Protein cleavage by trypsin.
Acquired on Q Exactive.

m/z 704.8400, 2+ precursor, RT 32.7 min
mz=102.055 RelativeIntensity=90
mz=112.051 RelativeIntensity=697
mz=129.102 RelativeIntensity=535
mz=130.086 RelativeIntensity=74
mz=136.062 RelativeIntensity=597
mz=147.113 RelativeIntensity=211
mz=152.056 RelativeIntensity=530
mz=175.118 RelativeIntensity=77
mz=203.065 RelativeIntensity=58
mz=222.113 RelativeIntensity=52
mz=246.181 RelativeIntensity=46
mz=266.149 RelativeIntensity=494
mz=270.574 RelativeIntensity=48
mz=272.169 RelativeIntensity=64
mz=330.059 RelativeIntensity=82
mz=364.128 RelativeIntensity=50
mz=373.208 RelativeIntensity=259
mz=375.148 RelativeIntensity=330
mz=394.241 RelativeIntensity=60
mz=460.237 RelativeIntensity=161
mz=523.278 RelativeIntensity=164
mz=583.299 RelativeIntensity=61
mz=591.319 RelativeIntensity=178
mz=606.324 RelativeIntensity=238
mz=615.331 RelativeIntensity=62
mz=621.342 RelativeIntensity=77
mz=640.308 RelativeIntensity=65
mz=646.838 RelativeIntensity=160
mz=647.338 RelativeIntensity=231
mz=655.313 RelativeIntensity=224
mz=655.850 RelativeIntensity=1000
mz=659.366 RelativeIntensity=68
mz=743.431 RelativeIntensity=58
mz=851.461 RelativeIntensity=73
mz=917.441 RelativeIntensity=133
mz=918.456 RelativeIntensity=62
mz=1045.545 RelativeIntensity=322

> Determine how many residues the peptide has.
Number of residues: 12.

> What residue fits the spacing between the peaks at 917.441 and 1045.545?
The residue matching the gap of 128.104 is lysine (K), residue mass 128.095.

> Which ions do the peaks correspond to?
147.113 = y1+ +K; 373.208 = y3+ +PE; 460.237 = y4+ +S; 659.366 = y6+ +AK; 917.441 = y8+ +EE; 1045.545 = y9+ +K; 523.278 = y9++; 621.342 = y11++ +PV; 364.128 = b3+ +S(+79.97)PV; 129.102 = y1-H2O+; 130.086 = y1-NH3+; 266.149 = b3-H3PO4+; 394.241 = b4-H3PO4+; 851.461 = b8-H3PO4+; 655.850 = parent-H3PO4++; 102.055 = immonium E

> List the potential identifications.
S(+79.97)PVKEEAKSPEK
Est. probability: 99%

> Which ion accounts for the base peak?
What appears at m/z 655.850 is parent-H3PO4++, namely the whole peptide after loss of phosphoric acid.

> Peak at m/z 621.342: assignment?
m/z 621.342 = y11++; the last 11 residues (PVKEEAKSPEK), charge 2+.

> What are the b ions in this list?
b3.